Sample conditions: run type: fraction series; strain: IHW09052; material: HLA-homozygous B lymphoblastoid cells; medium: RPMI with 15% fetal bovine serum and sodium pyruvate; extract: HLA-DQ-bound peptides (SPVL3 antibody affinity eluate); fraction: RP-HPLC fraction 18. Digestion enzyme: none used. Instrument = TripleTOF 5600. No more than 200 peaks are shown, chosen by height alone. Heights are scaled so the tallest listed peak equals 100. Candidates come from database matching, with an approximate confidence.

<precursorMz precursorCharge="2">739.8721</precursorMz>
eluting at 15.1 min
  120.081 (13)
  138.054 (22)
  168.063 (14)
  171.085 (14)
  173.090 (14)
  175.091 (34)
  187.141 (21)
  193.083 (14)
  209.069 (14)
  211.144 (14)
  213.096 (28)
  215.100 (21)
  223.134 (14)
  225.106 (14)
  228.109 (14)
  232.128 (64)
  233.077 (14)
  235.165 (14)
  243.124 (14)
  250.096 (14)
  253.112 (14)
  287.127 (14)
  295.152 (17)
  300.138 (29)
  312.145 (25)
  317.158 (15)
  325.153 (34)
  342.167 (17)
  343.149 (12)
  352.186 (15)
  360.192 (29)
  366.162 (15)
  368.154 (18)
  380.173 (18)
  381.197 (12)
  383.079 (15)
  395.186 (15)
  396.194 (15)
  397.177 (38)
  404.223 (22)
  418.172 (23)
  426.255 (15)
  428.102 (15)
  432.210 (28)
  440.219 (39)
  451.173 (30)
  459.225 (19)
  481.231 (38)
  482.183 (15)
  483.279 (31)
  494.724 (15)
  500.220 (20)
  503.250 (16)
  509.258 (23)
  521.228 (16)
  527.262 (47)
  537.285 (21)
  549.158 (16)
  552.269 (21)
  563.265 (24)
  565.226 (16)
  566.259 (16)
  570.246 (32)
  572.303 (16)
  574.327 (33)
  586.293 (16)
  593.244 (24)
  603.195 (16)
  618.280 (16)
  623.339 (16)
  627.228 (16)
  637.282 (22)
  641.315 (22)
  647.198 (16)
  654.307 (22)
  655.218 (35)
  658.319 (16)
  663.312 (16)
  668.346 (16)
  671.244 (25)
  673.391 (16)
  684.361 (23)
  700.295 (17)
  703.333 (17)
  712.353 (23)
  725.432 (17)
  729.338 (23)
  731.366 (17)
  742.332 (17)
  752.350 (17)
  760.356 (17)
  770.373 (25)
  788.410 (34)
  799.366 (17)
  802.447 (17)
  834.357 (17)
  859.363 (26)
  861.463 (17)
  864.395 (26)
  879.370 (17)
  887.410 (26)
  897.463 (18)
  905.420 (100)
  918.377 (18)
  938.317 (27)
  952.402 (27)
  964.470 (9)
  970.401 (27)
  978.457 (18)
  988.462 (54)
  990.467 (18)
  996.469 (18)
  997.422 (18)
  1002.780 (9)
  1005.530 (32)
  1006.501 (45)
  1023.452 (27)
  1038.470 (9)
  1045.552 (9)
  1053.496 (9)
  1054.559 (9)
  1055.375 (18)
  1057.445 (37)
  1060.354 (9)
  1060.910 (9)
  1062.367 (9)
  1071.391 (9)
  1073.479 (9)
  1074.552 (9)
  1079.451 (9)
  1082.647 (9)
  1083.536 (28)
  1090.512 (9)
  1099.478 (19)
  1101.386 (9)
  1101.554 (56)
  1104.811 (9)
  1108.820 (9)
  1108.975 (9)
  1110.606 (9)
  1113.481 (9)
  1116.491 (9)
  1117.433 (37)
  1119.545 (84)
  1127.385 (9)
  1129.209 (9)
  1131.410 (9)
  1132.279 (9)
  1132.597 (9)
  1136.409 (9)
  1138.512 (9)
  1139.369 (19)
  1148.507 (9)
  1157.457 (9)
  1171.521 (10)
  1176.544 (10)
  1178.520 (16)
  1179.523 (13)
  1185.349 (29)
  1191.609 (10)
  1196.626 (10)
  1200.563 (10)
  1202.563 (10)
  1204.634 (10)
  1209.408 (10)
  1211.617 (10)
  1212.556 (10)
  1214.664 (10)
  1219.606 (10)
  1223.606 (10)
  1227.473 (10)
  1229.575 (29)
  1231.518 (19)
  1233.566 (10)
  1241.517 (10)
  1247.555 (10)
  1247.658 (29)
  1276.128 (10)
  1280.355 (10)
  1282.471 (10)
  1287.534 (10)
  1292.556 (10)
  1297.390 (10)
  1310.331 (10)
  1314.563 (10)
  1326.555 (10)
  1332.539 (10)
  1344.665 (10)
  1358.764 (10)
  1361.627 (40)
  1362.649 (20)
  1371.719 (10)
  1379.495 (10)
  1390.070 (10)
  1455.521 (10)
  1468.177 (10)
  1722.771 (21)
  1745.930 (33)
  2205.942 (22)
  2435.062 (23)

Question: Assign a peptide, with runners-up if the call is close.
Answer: DSKTSSAEVTIQNV - high, 99%

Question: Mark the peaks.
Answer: 905.42 b9; 1119.55 b11; 232.13 y2; 1101.55 b11-18; 988.46 b10-18; 1006.50 b10; 1361.63 b13; 574.33 y5; 360.19 y3; 1247.66 b12; 1229.58 b12-18; 432.21 b4; 887.41 b9-18; 215.10 y2-17; 1362.65 b13 13C; 802.45 y7; 731.37 p-17(2+); 673.39 y6; 494.72 b10-18(2+); 1344.67 b13-17; 1219.61 a12

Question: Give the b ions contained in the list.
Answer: b4, b9, b10, b11, b12 and b13.

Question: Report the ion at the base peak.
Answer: m/z 905.420 is due to b9, that is, the first 9 residues (DSKTSSAEV), charge 1+.